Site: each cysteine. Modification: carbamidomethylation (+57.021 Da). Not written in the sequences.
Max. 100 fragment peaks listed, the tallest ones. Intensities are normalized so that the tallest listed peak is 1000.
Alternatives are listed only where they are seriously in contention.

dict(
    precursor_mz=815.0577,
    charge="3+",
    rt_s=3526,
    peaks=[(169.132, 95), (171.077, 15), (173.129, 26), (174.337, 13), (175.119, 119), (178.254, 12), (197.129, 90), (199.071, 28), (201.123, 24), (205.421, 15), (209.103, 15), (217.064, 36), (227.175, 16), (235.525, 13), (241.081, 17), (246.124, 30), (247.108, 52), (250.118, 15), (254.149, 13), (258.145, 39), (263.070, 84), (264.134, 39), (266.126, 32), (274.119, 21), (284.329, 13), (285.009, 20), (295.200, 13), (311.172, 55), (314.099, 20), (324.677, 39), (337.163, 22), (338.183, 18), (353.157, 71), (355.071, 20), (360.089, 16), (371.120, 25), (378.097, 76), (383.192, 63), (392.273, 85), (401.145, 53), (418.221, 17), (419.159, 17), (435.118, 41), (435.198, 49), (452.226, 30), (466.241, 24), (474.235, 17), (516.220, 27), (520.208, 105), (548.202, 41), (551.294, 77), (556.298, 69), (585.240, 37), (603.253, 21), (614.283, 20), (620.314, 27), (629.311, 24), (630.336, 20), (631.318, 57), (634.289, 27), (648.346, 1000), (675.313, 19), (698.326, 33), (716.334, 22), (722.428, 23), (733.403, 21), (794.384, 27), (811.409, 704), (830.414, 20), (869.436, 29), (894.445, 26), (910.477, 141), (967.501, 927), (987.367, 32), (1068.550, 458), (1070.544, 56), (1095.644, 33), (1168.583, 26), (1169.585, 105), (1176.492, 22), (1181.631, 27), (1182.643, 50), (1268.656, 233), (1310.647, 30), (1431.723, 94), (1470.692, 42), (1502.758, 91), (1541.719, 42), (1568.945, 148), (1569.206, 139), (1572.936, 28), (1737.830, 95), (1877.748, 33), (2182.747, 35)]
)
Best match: M[Oxidation]DNGLIGSHAYSLTGVYPVNYR [very likely, 90%]
Mods: oxidation on M1; Molecular formula: C108H163N29O34S; Monoisotopic mass: 2442.1638 Da; Share of listed intensity explained: 66%; Bond coverage: 14 of 21; Stretches of unproven order: M1-D2, N3-H9
Peak assignments: 175.119 y(1) | 338.183 y(2) | 452.226 y(3) | 551.294 y(4) | 648.346 y(5) | 324.677 y(5)++ | 811.409 y(6) | 910.477 y(7) | 967.501 y(8) | 1068.550 y(9) | 1181.631 y(10) | 1268.656 y(11) | 1431.723 y(12) | 1502.758 y(13) | 263.070 b(2) | 435.198 y(3)-NH3 | 631.318 y(5)-NH3 | 794.384 y(6)-NH3 | 199.071 b(2)-CH4SO | 360.089 b(3)-NH3 | 169.132 int(PV-CO) | 173.129 int(SL-CO) | 197.129 int(PV) | 201.123 int(SL) | 209.103 int(HA) | 227.175 int(LI) | 258.145 int(IGS) | 311.172 int(PVN) | 353.157 int(GSHA) | 474.235 int(YPVN)
Likely interfering peptide: QYGSASIPVADWSNPHITTGWR [z=3] - 418.221 y(3) | 620.314 y(5) | 733.403 y(6) | 1168.583 y(10)

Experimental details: In terms of species, the sample is from Schistosoma mansoni. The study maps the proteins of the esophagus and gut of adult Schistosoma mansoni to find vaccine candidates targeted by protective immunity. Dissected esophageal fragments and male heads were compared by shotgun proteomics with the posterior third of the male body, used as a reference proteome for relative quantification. Conditions of this sample: material: esophageal fragment; time: adult, 45 days after mouse infection. Peptides were generated by digestion with trypsin.